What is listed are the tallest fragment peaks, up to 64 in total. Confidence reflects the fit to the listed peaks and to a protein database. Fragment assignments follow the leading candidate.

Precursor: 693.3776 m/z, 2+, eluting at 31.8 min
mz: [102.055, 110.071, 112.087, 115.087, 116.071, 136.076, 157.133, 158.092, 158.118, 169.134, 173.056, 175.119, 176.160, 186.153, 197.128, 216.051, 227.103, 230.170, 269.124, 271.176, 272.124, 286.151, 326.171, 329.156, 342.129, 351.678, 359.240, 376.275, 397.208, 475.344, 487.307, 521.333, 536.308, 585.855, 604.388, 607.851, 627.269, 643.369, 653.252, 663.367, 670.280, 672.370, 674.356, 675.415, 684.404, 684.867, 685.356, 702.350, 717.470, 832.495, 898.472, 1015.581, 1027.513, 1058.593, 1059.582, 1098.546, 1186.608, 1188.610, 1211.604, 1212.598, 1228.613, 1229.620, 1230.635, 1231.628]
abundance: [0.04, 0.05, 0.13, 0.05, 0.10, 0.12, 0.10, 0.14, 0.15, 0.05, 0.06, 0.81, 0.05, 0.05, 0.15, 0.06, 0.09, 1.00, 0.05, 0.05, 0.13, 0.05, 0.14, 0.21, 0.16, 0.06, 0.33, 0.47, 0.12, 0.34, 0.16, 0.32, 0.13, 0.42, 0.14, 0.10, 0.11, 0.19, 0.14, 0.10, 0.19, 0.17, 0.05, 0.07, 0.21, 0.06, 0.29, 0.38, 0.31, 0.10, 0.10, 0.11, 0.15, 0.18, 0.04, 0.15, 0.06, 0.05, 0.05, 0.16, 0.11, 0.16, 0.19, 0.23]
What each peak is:
175.119 y1 +R
359.240 y3 +AI
684.404 y6 +PVE
702.350 b3 +(tmt)-DEK(succ)
898.472 b5 +PV
1027.513 b6 +E
1098.546 b7 +A
158.092 y1-NH3
271.176 y2-NH3
674.356 a3
684.867 precursor-NH3^2
326.171 internal PVE
397.208 internal PVEA
102.055 Imm-E
112.087 Imm-R-NH3
230.170 tag ion
What it could be:
1) (tmt)-DEK(succ)PVEAIR (prob. 90%)
Elemental formula: C57[13C]4H101N14[15N]O21
Precursor mass error: +0.4 ppm
Explained intensity: 36%
Protein match: DnaJ homolog subfamily C member 3 (Dnajc3, Q91YW3)
Residues: 319-327
Taxon: Mus musculus

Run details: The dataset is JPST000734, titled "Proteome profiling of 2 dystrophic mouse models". Biological source: Mus musculus. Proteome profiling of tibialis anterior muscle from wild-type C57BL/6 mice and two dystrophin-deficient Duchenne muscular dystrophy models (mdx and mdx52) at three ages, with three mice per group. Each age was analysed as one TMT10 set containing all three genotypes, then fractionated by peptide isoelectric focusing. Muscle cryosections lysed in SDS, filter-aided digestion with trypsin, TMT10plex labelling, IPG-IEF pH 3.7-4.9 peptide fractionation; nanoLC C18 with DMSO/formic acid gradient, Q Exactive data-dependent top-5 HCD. Sample conditions: strain: C57BL/6 background; material: tibialis anterior muscle; health: mixed: healthy and Duchenne muscular dystrophy models; time: 80 weeks of age; multiplexed genotypes: wild type, mdx, mdx52 (3 mice each); fraction: IEF fraction 15. Enzyme: trypsin. Run on Q Exactive, fragmented with HCD.